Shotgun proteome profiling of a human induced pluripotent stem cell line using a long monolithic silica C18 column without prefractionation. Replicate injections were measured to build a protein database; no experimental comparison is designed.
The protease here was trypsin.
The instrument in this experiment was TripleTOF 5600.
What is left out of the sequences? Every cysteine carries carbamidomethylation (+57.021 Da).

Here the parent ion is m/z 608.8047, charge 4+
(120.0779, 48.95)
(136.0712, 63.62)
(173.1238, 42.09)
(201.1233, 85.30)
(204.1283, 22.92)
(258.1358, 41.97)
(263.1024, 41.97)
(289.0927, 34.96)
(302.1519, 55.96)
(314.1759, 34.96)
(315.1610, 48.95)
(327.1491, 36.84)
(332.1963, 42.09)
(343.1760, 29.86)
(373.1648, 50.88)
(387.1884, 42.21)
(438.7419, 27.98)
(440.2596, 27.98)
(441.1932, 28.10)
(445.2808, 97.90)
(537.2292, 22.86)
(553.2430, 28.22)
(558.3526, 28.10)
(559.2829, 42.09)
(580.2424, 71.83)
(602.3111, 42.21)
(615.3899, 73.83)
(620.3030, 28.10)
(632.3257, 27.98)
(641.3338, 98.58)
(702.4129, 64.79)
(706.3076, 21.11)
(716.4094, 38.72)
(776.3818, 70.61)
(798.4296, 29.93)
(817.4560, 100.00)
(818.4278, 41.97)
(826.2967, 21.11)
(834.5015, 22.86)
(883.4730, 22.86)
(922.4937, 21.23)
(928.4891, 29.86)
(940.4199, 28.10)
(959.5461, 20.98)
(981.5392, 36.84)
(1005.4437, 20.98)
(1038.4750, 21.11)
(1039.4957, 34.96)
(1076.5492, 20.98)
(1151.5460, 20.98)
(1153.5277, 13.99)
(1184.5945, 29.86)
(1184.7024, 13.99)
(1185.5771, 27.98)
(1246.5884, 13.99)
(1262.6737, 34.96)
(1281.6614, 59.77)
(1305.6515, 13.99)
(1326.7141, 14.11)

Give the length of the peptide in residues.
22 residues.

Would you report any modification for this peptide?
Modifications to report: none.

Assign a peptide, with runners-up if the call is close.
VLCQGFAFDIPGFYDSGLLQGK
Match probability: 0.99

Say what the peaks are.
| m/z | ion |
|---|---|
| 332.1963 | y3 |
| 445.2808 | y4 |
| 558.3526 | y5 |
| 615.3899 | y6 |
| 702.4129 | y7 |
| 817.4560 | y8 |
| 1184.5945 | y11 |
| 1281.6614 | y12 |
| 641.3338 | y12²⁺ |
| 776.3818 | b7 |
| 1038.4750 | b9 |
| 1151.5460 | b10 |
| 1305.6515 | b12 |
| 315.1610 | y3-NH3 |
| 632.3257 | y12-H2O²⁺ |
| 302.1519 | internal-PGF |
| 580.2424 | internal-PGFYD |
| 120.0779 | imm(F) |

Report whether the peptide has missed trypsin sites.
No site was missed.